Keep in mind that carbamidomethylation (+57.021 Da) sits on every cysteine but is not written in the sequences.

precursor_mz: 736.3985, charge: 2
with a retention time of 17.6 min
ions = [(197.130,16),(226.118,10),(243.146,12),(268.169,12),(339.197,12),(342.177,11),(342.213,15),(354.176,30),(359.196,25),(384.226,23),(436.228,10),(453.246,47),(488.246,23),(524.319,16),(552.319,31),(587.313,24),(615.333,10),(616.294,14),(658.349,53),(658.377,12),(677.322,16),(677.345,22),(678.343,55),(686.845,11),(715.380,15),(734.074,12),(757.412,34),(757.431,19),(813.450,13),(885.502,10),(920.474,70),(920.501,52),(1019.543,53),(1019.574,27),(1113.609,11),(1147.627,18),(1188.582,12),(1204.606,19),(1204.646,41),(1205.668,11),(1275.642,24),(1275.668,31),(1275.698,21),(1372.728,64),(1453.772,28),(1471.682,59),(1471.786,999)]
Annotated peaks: y4 488.246, y5 587.313, y6 658.349, y7 757.412, y8 920.474, y9 1019.543, y10 1147.627, y11 1204.646, y12 1275.668, y13 1372.728, b2 197.130, b3 268.169, b5 453.246, b6 552.319, b7 715.380, b11 1113.609, y3-NH3 342.177, y13-NH3(2+) 678.343, b5-NH3 436.228, a6 524.319, prec 1471.786, int PAG 226.118, int PAGQ 354.176
Peptide candidates:
* VPAGQVYVAVESPR 99%
Mods: none
Calculated monoisotopic mass: 1470.7831 Da
Error: -0.4 ppm
Cleavages seen: 11 of 13
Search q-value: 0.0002
Measured neutral mass: 1470.782 Da
Order not fixed by the main ion series: S12-R14

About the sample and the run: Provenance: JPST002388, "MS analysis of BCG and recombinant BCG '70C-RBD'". Sample details: organism: Mycobacterium bovis BCG; medium: Sauton medium; extract: SDS-PAGE gel band, in-gel trypsin digest. The peptides result from digestion with trypsin. Measured on TripleTOF 5600.